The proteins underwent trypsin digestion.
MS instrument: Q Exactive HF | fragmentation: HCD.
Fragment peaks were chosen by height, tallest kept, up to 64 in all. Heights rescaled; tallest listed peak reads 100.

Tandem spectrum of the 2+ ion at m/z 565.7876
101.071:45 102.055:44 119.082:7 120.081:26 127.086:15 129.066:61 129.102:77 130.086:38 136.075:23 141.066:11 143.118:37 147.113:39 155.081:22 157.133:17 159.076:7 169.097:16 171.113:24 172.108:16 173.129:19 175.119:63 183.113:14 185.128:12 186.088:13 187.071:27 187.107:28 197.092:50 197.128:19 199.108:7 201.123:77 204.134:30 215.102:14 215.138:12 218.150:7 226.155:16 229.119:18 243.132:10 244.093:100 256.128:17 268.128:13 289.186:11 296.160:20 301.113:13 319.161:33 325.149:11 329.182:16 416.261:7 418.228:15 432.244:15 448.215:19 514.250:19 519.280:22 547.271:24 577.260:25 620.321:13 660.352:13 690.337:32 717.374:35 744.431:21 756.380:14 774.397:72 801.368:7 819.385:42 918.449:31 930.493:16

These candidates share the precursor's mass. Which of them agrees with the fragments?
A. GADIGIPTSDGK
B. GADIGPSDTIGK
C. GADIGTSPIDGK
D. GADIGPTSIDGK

Best fit: D
b and y ions matched: 7 for A, 7 for B, 8 for C and 10 for D.

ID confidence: confident, 99%
What each peak is:
101.071,a2
129.066,b2
129.102,y1-H2O
130.086,y1-NH3
147.113,y1
187.107,y2-NH3
204.134,y2
244.093,b3
256.128,int(GPT)
319.161,y3
432.244,y4
514.250,int(PTSID)
519.280,y5
620.321,y6
717.374,y7
756.380,y8-H2O
774.397,y8
Probably co-isolated: KFEC[Carbamidomethyl]ESEGAIEEAAK (3+), giving y2 218.150, y3 289.186, y4 418.228, y5 547.271, y6 660.352